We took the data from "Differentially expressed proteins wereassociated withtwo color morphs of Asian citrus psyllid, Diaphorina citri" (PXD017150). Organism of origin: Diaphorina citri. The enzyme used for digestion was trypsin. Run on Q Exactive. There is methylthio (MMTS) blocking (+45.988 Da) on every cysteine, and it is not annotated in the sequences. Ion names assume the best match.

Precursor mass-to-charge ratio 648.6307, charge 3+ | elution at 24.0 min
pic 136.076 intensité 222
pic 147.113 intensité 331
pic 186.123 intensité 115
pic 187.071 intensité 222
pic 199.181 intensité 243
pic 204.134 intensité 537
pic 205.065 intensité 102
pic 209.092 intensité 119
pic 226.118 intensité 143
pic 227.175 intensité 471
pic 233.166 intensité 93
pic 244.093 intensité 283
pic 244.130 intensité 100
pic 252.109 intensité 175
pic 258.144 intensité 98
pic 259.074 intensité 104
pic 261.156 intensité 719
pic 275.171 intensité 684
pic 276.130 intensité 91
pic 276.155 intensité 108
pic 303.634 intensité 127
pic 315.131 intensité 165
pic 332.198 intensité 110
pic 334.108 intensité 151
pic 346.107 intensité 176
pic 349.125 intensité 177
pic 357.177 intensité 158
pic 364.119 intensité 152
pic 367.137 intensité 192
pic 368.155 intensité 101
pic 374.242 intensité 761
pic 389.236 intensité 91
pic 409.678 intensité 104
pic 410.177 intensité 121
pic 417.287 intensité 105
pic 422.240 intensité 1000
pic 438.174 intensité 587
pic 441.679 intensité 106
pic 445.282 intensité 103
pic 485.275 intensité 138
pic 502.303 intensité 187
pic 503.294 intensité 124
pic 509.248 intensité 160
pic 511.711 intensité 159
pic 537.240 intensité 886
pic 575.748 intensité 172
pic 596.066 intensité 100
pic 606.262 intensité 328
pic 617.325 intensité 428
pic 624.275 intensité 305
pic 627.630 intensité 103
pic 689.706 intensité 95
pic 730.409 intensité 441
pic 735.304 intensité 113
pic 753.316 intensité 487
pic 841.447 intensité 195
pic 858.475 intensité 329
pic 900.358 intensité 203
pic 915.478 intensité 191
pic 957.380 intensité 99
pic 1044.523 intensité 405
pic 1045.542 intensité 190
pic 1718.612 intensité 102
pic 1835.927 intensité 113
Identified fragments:
147.113	y1
261.156	y2
374.242	y3
502.303	y4
617.325	y5
730.409	y6
858.475	y7
1044.523	y9
252.109	b2
367.137	b3
438.174	b4
537.240	b5
624.275	b6
753.316	b7
900.358	b8
957.380	b9
244.130	y2-NH3
485.275	y4-NH3
841.447	y7-NH3
349.125	b3-H2O
606.262	b6-H2O
303.634	b6-H2O++
735.304	b7-H2O
368.155	b7-H2O++
441.679	b8-H2O++
410.177	a4
509.248	a5
187.071	internal DA
205.065	internal M(ox)G
244.093	internal DQ
258.144	internal AVS
315.131	internal GEQ
334.108	internal EM(ox)G
346.107	internal SEM(ox)-H2O
357.177	internal QID
364.119	internal SEM(ox)
Candidates:
* HNDAVSEM(ox)GEQIDQLNK (very high, 99%)
Mods: oxidation on M8
Molecular formula: C78H126N24O32S
Precursor error: +0.6 ppm
Intensity explained: 63%